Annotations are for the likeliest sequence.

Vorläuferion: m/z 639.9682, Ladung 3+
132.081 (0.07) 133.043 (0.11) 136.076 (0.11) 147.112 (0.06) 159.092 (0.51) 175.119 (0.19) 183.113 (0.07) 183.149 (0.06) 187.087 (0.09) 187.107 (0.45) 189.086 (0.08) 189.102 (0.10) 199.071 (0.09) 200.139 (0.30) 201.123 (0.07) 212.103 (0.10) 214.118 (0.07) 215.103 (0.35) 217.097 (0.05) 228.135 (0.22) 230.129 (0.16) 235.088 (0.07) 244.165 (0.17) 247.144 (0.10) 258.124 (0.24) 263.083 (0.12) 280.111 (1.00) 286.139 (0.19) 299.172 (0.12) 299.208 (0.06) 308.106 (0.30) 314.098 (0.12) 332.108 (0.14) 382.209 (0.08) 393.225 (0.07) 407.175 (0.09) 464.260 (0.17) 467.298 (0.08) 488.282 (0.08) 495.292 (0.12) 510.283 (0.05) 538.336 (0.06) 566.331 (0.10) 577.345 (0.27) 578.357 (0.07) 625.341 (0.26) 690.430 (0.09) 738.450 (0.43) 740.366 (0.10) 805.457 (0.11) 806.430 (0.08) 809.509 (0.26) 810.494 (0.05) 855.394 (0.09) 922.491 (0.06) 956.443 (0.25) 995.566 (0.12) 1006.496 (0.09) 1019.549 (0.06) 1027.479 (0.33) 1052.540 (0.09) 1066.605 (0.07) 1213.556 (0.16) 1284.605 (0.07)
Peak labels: 133.04 is a1; 159.09 is imm. W; 175.12 is y1; 214.12 is VGG internal; 228.14 is GGL internal; 280.11 is a2; 299.17 is GGLA internal; 308.11 is b2; 314.10 is TDD-18 internal; 332.11 is TDD internal; 407.18 is b3; 488.28 is y4; 625.34 is y5; 740.37 is y6; 855.39 is y7; 956.44 is y8; 1027.48 is y9; 1213.56 is y10; 1284.61 is y11
Candidates:
#1 C[+57.0215]FVGGLAWATDDHALER - 0.99
Modifications: carbamidomethylation on C1; Chemical formula: C84H124N24O26S; Calculated mass: 1916.8839 Da; Backbone bonds with an ion: 11 of 16; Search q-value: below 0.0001; Protein: Glycine-rich RNA-binding protein (GRP, Q9SWA8); Location: 10-26; Taxon: Glycine max; Observed mass: 1916.883 Da; Residues the ladder does not order: C1-F2, G4-L6, A14-E16
Probably co-isolated: DVAWAPNLGLPK, charge 2, m/z 640.85; its peaks: 147.11 is y1; 215.10 is b2; 244.17 is y2; 286.14 is b3; 738.45 is y7; 995.57 is y9; 1066.61 is y10

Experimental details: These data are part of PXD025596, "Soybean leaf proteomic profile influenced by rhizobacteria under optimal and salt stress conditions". Sample origin: Glycine max. Soybean seeds were inoculated with the rhizobacteria Rhizobium sp. SL42, Hydrogenophaga sp. SL48, or both, with or without Bradyrhizobium japonicum, and grown under optimal or 150 mM NaCl conditions. Leaf proteomes were compared between inoculated and control plants to study growth promotion and salt stress responses. Sample details: material: leaf; setting: growth chamber, vermiculite; time: 28 days after planting. Protein cleavage by trypsin. Instrument = Q Exactive HF.